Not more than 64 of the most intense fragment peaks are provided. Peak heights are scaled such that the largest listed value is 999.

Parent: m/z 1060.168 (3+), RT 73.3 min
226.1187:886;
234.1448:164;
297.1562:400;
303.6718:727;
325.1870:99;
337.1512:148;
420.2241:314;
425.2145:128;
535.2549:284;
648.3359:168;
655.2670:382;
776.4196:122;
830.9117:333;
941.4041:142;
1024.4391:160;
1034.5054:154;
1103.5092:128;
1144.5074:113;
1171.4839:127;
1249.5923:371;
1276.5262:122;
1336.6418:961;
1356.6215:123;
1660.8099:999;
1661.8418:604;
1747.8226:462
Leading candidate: IEPQAQDDSQATFSPNISSQEEKIDWSK [90%]
PTMs: none | Explained intensity: 72% | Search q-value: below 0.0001 | Measured neutral mass: 3177.482 Da | Order not shown by the fragments: I1-F13, P15-I17, S19-Q20, S27-K28
What each peak is: 226.1187 (int(PQ)); 234.1448 (y_2); 297.1562 (int(PQA)); 325.1870 (int(PNI)); 420.2241 (y_3); 425.2145 (int(PQAQ)); 535.2549 (y_4); 648.3359 (y_5); 655.2670 (int(PQAQDD)); 776.4196 (y_6); 830.9117 (y_14 2+); 1034.5054 (y_8); 1249.5923 (y_10); 1336.6418 (y_11); 1660.8099 (y_14); 1747.8226 (y_15)

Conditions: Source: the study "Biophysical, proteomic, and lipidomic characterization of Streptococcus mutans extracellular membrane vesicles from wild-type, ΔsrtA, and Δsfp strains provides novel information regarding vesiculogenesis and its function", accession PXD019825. Origin (species): Streptococcus mutans serotype C. Sample details: material: cytoplasmic membrane; medium: Terleckyj defined medium; genotype: wild type. The peptides come from proteins digested with trypsin. The data come from Q Exactive HF.